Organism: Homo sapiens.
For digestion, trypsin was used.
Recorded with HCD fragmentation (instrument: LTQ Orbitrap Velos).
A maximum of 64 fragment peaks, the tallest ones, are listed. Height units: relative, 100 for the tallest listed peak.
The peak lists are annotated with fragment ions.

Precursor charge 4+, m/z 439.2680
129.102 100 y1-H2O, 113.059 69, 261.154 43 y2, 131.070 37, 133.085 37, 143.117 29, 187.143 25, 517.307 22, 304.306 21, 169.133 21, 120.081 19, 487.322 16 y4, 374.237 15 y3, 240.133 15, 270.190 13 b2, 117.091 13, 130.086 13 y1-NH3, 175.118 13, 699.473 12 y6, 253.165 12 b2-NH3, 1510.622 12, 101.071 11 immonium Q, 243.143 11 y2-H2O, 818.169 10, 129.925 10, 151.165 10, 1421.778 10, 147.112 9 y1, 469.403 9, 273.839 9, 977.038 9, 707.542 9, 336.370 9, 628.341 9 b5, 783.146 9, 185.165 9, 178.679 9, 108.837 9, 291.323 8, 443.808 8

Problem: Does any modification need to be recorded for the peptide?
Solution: No modifications to list.

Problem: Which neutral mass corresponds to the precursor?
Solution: From (m/z − 1.00728) × 4 we get 1753.043 Da.

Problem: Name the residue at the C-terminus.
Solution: Lysine (K).

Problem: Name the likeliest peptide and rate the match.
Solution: LRETQGIEKLVLINK
Estimated confidence: 99%
Competing matches: nothing close

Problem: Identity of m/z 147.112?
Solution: m/z 147.112, ion y1, the last residue (K), charge 1+.